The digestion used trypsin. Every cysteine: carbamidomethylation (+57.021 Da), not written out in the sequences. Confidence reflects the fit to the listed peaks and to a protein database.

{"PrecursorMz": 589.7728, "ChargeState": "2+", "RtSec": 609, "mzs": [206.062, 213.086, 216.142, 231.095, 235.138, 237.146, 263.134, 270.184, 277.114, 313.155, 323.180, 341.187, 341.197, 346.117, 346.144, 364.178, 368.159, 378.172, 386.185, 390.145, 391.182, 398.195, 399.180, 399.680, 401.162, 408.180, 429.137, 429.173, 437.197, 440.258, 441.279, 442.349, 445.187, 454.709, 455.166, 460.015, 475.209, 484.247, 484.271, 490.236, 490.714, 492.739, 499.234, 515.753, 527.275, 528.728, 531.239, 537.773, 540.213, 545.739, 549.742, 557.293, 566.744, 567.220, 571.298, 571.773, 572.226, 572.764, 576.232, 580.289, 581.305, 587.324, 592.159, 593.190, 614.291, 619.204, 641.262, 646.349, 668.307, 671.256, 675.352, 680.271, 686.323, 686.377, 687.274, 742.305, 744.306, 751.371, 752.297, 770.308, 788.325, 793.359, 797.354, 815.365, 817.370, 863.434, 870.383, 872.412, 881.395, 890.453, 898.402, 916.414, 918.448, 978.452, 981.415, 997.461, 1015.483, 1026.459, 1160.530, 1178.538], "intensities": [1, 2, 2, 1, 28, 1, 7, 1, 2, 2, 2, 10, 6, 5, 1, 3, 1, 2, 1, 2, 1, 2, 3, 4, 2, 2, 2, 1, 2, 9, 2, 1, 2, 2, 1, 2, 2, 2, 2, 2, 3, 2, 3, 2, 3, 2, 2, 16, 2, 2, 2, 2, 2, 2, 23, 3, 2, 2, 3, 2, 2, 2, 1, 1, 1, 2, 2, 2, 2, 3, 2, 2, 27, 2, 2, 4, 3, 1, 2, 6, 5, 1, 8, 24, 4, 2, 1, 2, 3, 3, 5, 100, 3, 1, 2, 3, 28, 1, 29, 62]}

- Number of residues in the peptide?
  Residues: 10.

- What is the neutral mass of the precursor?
  1177.531 Da, which is the difference m/z − 1.00728 multiplied by 2.

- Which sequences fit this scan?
  YVTEDMVGHK
Confidence in the match: confident

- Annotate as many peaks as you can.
  TE-H2O internal = 213.09 | TE internal = 231.10 | a2 = 235.14 | b2 = 263.13 | y3-H2O = 323.18 | y3 = 341.19 | y7-H2O(2+) = 399.18 | y4 = 440.26 | VTED internal = 445.19 | b4-H2O = 475.21 | y9-H2O(2+) = 499.23 | y5 = 571.30 | y6-H2O = 668.31 | y6 = 686.32 | y7-H2O = 797.35 | y7 = 815.37 | y8-H2O = 898.40 | y8 = 916.41 | y9-H2O = 997.46 | y9 = 1015.48 | precursor = 1178.54